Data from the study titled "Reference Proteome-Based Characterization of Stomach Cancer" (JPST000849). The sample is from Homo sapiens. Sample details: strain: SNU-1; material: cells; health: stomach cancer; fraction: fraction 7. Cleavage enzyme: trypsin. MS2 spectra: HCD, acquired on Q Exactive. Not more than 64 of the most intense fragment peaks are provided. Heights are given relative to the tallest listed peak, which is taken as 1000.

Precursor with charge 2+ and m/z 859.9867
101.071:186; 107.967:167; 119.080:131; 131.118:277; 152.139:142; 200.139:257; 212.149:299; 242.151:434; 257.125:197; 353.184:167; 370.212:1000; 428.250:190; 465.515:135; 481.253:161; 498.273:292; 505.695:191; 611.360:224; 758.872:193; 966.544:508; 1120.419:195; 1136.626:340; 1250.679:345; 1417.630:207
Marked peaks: 212.149 (y2) | 498.273 (y5) | 611.360 (y6) | 966.544 (y10) | 1250.679 (y13) | 242.151 (b2) | 370.212 (b3) | 481.253 (y5-NH3) | 353.184 (b3-NH3) | 257.125 (QQ internal) | 101.071 (imm(Q))
Best hit: LQQVNGLGQGLIQSAGK(+8) (very likely)
PTMs: a heavy SILAC label on K17; Explained intensity: 61%; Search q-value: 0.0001; From protein: Microtubule-actin cross-linking factor 1, isoforms 6/7 (MACF1, O94854); Position in protein: 1418-1434; Measured neutral mass: 1717.959 Da; Order not fixed by the main ion series: L1-Q2, N5-L7, G8-L11, Q13-A15, G16-K17